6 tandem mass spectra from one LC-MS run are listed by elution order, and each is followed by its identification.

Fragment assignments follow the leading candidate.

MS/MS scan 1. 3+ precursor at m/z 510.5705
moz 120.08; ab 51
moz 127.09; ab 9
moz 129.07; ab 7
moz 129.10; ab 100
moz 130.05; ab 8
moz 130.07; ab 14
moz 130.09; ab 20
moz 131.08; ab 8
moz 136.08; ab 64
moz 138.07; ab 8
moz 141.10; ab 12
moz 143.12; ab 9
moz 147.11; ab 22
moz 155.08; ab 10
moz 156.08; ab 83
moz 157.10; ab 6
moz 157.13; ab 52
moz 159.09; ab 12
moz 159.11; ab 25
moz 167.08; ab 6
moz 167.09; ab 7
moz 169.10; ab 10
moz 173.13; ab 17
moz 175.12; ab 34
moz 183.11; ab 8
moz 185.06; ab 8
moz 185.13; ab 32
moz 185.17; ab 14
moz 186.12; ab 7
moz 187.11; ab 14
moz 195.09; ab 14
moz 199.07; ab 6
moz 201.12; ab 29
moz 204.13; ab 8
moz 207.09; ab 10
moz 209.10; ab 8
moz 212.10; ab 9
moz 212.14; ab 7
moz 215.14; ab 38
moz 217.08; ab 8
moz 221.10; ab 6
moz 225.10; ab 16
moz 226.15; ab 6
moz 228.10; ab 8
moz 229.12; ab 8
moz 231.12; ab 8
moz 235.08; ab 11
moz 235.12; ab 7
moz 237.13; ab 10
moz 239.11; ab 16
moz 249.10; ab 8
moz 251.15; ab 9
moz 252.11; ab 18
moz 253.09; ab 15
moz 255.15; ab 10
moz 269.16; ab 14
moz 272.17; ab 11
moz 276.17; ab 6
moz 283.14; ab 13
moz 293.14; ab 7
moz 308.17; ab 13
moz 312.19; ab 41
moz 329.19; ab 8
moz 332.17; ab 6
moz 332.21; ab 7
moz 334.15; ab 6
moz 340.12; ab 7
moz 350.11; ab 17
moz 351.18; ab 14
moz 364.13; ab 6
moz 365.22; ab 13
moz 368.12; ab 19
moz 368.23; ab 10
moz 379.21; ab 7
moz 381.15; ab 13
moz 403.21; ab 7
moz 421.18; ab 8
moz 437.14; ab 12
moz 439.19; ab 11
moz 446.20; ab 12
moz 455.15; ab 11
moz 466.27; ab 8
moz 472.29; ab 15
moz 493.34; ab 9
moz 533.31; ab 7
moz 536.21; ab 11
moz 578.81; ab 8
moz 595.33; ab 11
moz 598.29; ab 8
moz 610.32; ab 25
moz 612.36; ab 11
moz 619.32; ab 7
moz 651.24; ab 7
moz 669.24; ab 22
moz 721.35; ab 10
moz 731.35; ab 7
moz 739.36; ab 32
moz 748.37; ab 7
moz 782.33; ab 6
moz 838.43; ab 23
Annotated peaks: y1 +H = 156.08, y2 +I = 269.16, y3 +V = 368.23, y6 +ENH = 748.37, b3 +DDH = 368.12, b4 +S = 455.15, b6 +VD = 669.24, b7 +I = 782.33, y1-H2O = 138.07, y2-H2O = 251.15, y6-NH3 = 731.35, b3-H2O = 350.11, b4-H2O = 437.14, b5-H2O = 536.21, b6-H2O = 651.24, a3 = 340.12
Sequence: DDHSVDIENHVIH (prob. 0.99)
Matched intensity: 17%
Protein: GPI anchored protein, putative (AFUA_4G09600, Q4WPK6)
Neutral mass: 1528.690 Da
Stretches of unproven order: D1-H3, V5-D6, E8-H10

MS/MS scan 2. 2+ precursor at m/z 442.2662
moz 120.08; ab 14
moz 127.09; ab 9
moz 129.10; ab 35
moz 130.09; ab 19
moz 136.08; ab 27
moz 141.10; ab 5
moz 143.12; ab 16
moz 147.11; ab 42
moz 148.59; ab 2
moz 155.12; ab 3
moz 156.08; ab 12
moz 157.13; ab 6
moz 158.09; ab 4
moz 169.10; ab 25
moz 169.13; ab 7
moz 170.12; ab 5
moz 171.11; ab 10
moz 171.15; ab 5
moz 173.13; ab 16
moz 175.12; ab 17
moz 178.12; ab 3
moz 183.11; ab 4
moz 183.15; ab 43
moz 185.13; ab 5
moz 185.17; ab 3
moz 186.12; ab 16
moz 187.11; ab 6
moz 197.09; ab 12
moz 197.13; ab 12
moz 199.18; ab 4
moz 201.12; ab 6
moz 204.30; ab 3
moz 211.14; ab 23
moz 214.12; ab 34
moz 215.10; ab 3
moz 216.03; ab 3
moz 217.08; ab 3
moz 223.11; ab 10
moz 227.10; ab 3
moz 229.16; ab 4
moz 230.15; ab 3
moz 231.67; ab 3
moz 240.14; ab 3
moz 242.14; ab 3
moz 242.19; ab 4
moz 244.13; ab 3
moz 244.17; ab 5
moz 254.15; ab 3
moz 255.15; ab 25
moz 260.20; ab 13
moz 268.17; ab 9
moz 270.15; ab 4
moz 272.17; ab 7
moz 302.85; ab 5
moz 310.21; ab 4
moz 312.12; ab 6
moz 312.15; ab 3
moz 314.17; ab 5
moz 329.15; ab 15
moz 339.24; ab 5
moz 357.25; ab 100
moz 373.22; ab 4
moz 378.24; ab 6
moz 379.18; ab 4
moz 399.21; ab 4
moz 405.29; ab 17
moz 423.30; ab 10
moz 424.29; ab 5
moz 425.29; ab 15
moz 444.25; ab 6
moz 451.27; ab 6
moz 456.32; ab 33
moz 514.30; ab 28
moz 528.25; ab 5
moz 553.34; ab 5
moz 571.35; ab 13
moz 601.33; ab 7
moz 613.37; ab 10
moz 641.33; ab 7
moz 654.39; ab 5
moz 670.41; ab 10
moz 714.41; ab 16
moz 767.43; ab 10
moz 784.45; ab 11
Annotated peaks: y1 +K = 147.11, y2 +I = 260.20, y3 +P = 357.25, y4 +V = 456.32, y5 +D = 571.35, y6 +V = 670.41, y7 +N = 784.45, b2 +VN = 214.12, y1-H2O = 129.10, y1-NH3 = 130.09, y2-H2O = 242.19, y3-H2O = 339.24, y7-NH3 = 767.43, b2-NH3 = 197.09, a2 = 186.12, internal-VPI = 310.21, internal-DVP = 312.15, internal-VDV = 314.17, internal-NVD = 329.15
Sequence: VNVDVPIK (prob. 0.99)
Matched intensity: 41%
Neutral mass: 882.518 Da
Stretches of unproven order: none

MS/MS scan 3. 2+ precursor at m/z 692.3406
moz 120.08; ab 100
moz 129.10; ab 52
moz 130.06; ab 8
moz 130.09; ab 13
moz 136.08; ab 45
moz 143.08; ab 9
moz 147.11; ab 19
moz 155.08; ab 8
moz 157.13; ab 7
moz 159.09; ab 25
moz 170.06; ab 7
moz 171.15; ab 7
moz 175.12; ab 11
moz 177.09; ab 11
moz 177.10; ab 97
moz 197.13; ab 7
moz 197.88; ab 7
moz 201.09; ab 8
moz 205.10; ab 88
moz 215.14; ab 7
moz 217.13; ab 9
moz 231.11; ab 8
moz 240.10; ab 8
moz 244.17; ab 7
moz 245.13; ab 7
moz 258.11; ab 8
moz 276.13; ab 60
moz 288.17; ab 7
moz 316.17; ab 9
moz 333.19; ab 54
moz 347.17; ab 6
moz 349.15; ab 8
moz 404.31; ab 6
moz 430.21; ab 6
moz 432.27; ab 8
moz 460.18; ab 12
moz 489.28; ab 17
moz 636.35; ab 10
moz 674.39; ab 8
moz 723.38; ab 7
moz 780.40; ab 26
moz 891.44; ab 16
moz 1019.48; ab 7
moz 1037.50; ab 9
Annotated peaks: y1 +K = 147.11, y2 +W = 333.19, y3 +V = 432.27, y4 +G = 489.28, y5 +F = 636.35, y6 +S = 723.38, y7 +G = 780.40, y9 +EQ = 1037.50, b2 +GF = 205.10, b3 +A = 276.13, b4 +A = 347.17, y1-H2O = 129.10, y1-NH3 = 130.09, y2-NH3 = 316.17, y8-NH3 = 891.44, y9-H2O = 1019.48, a2 = 177.10, internal-AA = 143.08, internal-AE = 201.09, internal-EQ-H2O = 240.10, internal-EQ = 258.11, internal-GSFG = 349.15, Imm-F = 120.08, Imm-W = 159.09
Sequence: GFAAEQGSFGVWK (prob. 0.99)
Matched intensity: 77%
Protein: SMP-30/Gluconolactonase/LRE-like region domain-containing protein (AFUA_8G01980, Q4WBE2)
Neutral mass: 1382.667 Da
Stretches of unproven order: G1-F2, E5-Q6

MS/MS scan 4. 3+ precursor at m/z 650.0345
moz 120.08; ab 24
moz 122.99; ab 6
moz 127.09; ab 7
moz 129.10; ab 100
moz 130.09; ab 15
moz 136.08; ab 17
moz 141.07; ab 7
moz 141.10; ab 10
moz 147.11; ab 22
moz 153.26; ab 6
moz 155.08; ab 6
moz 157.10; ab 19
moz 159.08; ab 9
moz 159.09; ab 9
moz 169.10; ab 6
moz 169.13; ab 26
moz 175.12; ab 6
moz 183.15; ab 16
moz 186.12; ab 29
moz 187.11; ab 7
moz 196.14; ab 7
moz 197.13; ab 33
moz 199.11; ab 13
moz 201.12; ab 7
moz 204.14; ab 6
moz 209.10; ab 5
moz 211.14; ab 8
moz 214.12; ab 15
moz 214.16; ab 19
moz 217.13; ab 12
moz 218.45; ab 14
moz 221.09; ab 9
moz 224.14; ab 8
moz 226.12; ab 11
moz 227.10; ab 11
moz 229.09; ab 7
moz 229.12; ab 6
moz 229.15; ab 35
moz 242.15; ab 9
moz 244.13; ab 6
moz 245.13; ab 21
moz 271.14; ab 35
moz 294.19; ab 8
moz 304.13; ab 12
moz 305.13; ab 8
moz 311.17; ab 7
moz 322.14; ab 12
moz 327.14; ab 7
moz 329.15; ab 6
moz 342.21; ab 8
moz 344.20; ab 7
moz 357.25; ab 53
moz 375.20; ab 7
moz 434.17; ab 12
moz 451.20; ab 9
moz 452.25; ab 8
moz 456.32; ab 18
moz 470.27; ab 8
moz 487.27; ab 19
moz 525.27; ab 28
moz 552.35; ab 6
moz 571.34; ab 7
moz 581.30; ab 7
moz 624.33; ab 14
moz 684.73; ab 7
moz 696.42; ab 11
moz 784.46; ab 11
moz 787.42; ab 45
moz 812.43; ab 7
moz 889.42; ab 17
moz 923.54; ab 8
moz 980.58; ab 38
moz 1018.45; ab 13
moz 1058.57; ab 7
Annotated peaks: y1 +K = 147.11, y3 +PI = 357.25, y4 +V = 456.32, y5 +D = 571.34, y7 +NV = 784.46, y9 +PV = 980.58, b2 +GV = 157.10, b3 +N = 271.14, y1-NH3 = 130.09, b15-H2O++ = 787.42, a2 = 129.10, internal-PVN = 311.17, internal-NVD = 329.15, internal-NNKI = 470.27, internal-PVNVD = 525.27, internal-PVNVDV = 624.33
Sequence: GVNVENNKIPVNVDVPIK (prob. 0.90)
Matched intensity: 40%
Protein: Uncharacterized protein (AFUA_4G09310, Q4WPH8)
Neutral mass: 1947.082 Da
Stretches of unproven order: G1-V2, V4-I9, P10-V11, N12-V13, P16-I17

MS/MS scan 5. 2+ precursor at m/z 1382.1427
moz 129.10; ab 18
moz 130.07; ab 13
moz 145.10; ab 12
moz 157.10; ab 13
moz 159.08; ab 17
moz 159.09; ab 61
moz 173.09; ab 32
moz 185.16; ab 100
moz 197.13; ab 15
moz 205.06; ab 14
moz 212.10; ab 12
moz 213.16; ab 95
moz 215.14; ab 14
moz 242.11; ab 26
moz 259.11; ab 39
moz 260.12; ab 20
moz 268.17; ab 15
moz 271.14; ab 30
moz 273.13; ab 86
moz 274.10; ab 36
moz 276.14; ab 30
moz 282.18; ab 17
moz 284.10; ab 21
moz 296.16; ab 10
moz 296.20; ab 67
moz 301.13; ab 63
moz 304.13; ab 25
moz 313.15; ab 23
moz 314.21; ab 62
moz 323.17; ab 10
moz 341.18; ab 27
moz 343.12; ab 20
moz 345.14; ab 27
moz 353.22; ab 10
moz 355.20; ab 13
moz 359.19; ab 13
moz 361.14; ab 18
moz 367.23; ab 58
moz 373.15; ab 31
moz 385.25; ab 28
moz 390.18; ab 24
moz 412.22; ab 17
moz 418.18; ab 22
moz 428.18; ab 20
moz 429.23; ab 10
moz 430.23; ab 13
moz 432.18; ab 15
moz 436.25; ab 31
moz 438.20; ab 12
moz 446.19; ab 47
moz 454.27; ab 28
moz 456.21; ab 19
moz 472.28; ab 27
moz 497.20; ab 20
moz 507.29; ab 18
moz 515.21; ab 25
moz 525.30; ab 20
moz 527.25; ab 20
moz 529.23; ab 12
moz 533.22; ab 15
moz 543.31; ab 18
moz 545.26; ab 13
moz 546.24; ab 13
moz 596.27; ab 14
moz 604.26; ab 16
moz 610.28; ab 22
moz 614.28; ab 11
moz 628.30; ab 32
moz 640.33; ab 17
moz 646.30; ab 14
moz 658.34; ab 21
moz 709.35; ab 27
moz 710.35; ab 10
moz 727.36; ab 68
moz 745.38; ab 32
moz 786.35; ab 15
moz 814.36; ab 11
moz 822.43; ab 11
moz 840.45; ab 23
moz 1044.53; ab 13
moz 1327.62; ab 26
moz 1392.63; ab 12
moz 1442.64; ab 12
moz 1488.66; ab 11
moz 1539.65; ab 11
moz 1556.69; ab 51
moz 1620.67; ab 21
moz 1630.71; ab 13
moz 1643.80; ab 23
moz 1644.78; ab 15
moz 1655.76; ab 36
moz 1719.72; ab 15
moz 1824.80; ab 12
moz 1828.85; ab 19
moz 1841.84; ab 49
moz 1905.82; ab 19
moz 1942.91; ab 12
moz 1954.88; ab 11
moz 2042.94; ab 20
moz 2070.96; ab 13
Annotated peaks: y2 +WA = 276.14, y3 +N = 390.18, y14 = 1620.67, y15 +V = 1719.72, y16 +W = 1905.82, b2 +VI = 213.16, b3 +T = 314.21, b4 +A = 385.25, b5 +S = 472.28, b6 +A = 543.31, b7 +D = 658.34, b8 +S = 745.38, b10 +IW = 1044.53, b15 = 1643.80, b17 +AN = 1828.85, b18 +N = 1942.91, b19 +Q = 2070.96, y3-NH3 = 373.15, y5-NH3 = 529.23, y12-CH4SO = 1327.62, y13-CH4SO = 1442.64, y14-CH4SO = 1556.69, y15-CH4SO = 1655.76, b3-H2O = 296.20, b4-H2O = 367.23, b5-H2O = 454.27, b6-H2O = 525.30, b7-H2O = 640.33, b8-H2O = 727.36, b9-H2O = 840.45, a2 = 185.16, internal-TAS-H2O = 242.11, internal-TAS = 260.12, internal-GVN = 271.14, internal-SAD = 274.10, internal-M(+15.99)GV = 304.13, internal-ASAD = 345.14, internal-SADS = 361.14, internal-M(+15.99)GVN = 418.18, Imm-W = 159.09
Sequence: VITASADSIWVNDRDANNQM(+15.99)GVNWA (prob. 0.99)
Matched intensity: 52%
Protein: Glycosyl hydrolase, putative (AFUA_2G00680, Q4WIT8)
Neutral mass: 2762.271 Da
Stretches of unproven order: V1-I2, N12-D15, A16-N17, M20-V22, W24-A25

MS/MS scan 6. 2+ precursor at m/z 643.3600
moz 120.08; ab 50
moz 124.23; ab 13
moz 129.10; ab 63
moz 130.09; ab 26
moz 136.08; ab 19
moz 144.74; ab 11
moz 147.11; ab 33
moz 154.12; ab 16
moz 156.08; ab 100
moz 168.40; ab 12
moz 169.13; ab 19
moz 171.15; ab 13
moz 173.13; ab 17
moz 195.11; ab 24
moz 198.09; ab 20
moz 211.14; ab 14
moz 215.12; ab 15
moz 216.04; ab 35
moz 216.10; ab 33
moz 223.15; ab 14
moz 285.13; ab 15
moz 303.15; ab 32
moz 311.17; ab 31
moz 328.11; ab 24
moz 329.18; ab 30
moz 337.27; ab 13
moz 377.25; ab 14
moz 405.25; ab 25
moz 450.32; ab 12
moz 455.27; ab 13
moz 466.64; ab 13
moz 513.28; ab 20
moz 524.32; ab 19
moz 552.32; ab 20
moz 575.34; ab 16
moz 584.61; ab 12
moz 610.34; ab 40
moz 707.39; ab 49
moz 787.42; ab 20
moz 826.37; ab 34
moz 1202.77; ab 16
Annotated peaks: y1 +H = 156.08, y2 +F = 303.15, y4 +PI = 513.28, y5 +P = 610.34, y6 +P = 707.39, b2 +NT = 216.10, b3 +I = 329.18, b2-H2O = 198.09, b3-H2O = 311.17, internal-PPPI = 405.25, internal-PPIF = 455.27, internal-PPPIF = 552.32, Imm-F = 120.08
Sequence: NTIIHPPPIFH (prob. 0.90)
Matched intensity: 46%
Protein: GPI anchored protein, putative (AFUA_4G09600, Q4WPK6)
Neutral mass: 1284.705 Da
Stretches of unproven order: N1-T2, I4-H5, P8-I9

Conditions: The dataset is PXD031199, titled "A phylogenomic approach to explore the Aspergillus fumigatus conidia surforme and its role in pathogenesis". Conditions of this sample: material: conidial surface peptides (trypsin shaving); medium: potato dextrose agar. Protease: trypsin. Spectra from Q Exactive HF.